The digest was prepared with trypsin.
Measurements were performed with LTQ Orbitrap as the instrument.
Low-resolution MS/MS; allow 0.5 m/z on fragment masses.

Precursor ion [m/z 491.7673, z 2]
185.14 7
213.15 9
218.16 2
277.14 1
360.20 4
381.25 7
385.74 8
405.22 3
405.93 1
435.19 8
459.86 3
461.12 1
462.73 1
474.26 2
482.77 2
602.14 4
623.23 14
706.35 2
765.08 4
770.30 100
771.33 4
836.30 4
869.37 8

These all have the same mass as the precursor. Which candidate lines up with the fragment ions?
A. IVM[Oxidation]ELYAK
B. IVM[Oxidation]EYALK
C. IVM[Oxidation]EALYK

Choose A, IVM[Oxidation]ELYAK. Matched b and y ions by option: 12 for A, 8 for B and 8 for C.

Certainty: 99%
Marked peaks:
185.14,a2
213.15,b2
218.16,y2
360.20,b3
381.25,y3
385.74,y6^2
435.19,y7^2
602.14,b5
623.23,y5
765.08,b6
770.30,y6
771.33,y6 isotope
836.30,b7
869.37,y7